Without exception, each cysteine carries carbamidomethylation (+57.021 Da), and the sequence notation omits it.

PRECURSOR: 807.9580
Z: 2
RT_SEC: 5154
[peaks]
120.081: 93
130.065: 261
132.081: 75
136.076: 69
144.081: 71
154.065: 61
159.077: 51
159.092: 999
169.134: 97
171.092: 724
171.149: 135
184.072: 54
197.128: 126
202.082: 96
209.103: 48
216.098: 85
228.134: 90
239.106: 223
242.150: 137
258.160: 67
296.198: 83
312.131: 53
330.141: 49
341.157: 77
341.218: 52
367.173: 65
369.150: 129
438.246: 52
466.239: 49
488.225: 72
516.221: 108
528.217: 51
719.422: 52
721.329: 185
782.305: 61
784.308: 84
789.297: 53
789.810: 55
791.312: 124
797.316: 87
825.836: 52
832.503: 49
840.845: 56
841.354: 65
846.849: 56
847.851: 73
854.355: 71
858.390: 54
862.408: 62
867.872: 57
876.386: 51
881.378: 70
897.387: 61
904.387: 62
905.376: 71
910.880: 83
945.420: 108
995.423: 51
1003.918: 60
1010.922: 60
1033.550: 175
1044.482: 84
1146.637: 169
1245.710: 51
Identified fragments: {"438.246": "y8++", "1033.550": "y10 +GT", "1146.637": "y11 +L", "1245.710": "y12 +V", "242.150": "b3 +GAL"}
Plausible peptides:
- GALQVLGTEAQSSLLK | leaning

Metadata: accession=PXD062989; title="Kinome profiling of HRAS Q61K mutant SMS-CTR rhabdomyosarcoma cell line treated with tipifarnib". The specimen is from Homo sapiens. The sample: strain: SMS-CTR; material: rhabdomyosarcoma cell line; genotype: HRAS Q61K mutant; extract: multiplexed kinase inhibitor bead enrichment. The protease used was trypsin. The mass spectrometer used was Q Exactive HF, with HCD as the fragmentation method.